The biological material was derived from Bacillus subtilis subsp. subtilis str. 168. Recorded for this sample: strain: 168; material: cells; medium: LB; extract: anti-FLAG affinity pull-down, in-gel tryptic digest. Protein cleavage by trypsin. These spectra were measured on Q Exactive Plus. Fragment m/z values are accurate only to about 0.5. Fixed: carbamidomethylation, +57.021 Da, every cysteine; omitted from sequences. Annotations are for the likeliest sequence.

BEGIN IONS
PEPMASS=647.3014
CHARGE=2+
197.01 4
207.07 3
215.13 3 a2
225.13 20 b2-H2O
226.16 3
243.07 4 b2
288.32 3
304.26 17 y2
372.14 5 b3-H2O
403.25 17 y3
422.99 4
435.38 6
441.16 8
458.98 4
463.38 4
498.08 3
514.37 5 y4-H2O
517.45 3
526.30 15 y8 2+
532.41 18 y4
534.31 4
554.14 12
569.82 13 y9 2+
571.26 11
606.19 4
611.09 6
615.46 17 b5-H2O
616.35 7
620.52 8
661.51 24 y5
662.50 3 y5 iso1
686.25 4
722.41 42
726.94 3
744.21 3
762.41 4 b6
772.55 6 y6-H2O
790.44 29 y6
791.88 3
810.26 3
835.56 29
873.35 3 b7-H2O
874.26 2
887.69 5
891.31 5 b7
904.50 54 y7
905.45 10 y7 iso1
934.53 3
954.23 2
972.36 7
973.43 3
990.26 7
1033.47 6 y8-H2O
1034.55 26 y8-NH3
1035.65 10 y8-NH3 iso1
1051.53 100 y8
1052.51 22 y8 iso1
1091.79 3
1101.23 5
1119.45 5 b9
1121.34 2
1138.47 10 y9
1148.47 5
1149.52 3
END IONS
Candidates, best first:
#1 (ac)-LSFNEEEVER [leaning]